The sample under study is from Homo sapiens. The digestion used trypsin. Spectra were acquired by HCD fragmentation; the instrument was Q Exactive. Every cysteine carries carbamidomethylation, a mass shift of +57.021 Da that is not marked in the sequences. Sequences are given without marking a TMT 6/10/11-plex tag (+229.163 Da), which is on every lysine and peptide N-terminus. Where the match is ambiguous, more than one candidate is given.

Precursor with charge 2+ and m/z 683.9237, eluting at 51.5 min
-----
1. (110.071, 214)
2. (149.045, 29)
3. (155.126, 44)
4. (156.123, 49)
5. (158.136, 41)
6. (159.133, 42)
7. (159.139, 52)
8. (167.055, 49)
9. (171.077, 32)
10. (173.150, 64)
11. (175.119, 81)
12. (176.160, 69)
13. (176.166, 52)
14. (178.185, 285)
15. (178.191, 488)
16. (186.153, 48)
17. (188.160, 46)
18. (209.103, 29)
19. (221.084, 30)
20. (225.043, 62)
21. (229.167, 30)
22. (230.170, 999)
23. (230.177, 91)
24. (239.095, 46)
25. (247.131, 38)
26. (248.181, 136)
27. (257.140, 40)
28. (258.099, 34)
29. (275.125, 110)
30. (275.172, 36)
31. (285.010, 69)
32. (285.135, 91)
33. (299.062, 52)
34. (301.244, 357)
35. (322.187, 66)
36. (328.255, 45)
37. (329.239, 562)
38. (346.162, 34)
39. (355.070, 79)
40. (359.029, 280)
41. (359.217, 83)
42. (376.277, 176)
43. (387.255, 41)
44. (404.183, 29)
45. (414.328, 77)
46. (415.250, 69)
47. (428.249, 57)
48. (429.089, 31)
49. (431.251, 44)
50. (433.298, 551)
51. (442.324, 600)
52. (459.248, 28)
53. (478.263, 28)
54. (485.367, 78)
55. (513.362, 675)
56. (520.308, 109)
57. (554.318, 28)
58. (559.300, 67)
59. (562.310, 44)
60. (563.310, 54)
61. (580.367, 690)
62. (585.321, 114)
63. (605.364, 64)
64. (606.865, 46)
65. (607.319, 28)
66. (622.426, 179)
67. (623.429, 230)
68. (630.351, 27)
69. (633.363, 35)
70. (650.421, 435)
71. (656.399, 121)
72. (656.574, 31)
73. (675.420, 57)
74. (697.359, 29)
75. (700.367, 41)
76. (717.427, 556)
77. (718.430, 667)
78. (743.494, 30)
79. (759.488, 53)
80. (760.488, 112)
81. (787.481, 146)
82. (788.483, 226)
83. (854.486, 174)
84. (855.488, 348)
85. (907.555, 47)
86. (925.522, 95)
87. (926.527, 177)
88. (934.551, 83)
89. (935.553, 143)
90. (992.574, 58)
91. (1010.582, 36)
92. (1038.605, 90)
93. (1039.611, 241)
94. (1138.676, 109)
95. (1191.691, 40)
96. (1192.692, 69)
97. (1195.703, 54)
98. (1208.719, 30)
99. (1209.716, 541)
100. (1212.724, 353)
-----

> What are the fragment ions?
376.277 y1 +K, 433.298 y2 +G, 580.367 y3 +F, 717.427 y4 +H, 359.217 y4^2, 854.486 y5 +H, 925.522 y6 +A, 1038.605 y7 +L, 329.239 b1 +V, 442.324 b2 +L, 513.362 b3 +A, 650.421 b4 +H, 787.481 b5 +H, 934.551 b6 +F, 301.244 a1, 414.328 a2, 485.367 a3, 622.426 a4, 759.488 a5, 322.187 internal-LAH, 346.162 internal-AHH, 459.248 internal-LAHH, 110.071 imm(H), 230.170 whole tag

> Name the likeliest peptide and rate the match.
VLAHHFGK - near certain

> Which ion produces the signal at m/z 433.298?
The peak at m/z 433.298 belongs to y2, i.e. the last 2 residues (GK), charge 1+.

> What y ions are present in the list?
y1, y2, y3, y4, y5, y6 and y7.

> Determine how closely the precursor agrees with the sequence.
Error +3.0 ppm vs. calculated m/z 683.9216.